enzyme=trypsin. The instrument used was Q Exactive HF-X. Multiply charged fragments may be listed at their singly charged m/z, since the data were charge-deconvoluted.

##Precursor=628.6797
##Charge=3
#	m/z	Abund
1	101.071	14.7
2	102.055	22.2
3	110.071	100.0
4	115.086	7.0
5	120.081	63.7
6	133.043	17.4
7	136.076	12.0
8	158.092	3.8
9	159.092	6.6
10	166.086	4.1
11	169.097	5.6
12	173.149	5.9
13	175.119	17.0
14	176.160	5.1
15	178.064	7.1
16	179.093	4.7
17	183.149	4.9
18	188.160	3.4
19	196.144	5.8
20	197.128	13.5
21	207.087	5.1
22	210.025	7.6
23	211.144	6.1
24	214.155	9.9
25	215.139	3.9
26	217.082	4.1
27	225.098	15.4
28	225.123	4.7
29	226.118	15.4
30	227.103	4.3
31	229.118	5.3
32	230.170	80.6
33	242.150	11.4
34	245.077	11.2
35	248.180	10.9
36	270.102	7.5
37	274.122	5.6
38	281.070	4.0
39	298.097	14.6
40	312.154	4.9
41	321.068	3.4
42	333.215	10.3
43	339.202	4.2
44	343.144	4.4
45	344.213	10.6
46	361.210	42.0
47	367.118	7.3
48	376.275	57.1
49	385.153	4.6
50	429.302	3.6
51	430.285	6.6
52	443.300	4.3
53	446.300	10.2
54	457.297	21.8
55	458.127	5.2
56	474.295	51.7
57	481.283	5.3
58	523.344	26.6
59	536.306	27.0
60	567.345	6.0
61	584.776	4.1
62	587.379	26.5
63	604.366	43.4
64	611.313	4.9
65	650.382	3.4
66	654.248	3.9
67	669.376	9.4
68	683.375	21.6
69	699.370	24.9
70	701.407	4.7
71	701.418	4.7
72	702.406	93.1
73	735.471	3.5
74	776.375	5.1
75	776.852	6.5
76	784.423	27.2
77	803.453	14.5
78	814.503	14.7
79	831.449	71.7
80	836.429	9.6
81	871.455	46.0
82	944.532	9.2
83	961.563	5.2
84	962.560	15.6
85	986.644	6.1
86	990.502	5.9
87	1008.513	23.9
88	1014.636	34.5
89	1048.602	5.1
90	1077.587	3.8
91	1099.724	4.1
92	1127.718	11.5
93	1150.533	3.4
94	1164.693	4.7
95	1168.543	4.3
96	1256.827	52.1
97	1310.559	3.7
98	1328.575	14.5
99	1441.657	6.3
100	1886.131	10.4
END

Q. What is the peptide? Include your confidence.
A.
  (tmt)-NLFPLFSHYC(cam)K(tmt), 99%

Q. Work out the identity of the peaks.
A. 110.071 = imm H, 230.170 = tag ion, 120.081 = imm F, 376.275 = y1+, 604.366 = b3+, 536.306 = y2+, 699.370 = y3+, 457.297 = b2+, 133.043 = imm C(cam), 814.503 = b5+, 136.076 = imm Y, 344.213 = b1+, 836.429 = y4+, 961.563 = b6+, 1048.602 = b7+, 701.418 = b4+, 429.302 = a2+

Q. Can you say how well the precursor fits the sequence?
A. Calc. m/z 628.6796, error +0.2 ppm.

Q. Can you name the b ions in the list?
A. b1, b2, b3, b4, b5, b6 and b7.

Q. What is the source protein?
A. RAD50-interacting protein 1 (RINT1, Q6NUQ1), residues 711 to 721.

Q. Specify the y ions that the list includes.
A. y1, y2, y3 and y4.